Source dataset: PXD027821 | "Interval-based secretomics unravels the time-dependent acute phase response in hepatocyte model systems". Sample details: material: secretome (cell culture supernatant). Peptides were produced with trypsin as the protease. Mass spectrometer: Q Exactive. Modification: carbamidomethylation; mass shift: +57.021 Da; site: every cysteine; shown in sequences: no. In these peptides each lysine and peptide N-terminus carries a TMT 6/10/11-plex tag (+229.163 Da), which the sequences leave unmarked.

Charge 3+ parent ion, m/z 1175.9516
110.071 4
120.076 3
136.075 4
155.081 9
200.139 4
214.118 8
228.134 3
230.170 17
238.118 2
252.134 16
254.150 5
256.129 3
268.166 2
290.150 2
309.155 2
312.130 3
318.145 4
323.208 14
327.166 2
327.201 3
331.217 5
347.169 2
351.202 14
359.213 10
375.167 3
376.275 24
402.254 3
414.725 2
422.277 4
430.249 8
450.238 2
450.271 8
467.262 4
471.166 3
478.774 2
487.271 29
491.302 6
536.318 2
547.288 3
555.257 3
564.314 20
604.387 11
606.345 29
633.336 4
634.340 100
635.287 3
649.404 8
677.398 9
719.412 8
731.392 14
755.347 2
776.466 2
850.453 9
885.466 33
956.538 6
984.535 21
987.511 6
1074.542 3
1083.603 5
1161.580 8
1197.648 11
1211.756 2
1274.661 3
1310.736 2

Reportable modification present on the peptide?
No, none.

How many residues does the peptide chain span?
31 residues long.

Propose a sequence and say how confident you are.
EAGFPPGVVNIVPGYGPTAGAAISSHMDIDK
Match confidence: 99%

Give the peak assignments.
b4 = 634.340, b7 = 885.466, b3 = 487.271, a4 = 606.345, y1 = 376.275, b8 = 984.535, int. PPGVVN = 564.314, whole tag = 230.170, int. PPG = 252.134, y4-H2O^2 = 351.202, b5 = 731.392, y3 = 604.387, b10 = 1197.648, b1 = 359.213, int. PG = 155.081, y5 = 850.453, y8 = 1161.580, b2 = 430.249, y4 = 719.412, int. PPGVV = 450.271, int. VN = 214.118, y6 = 987.511, y2 = 491.302, a8 = 956.538, b9 = 1083.603, int. PGV = 254.150, a1 = 331.217, H immonium = 110.071, int. NI-CO = 200.139, int. PGY = 318.145, Y immonium = 136.075, int. PGVVN = 467.262, y7 = 1074.542, int. GPT = 256.129, y9 = 1274.661, int. SHMD = 471.166, a2 = 402.254, int. SSH = 312.130, int. VNI = 327.201, int. PGYG = 375.167, int. NI = 228.134, int. GPTA = 327.166, int. GPT-H2O = 238.118, b11 = 1310.736

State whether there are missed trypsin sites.
It has none.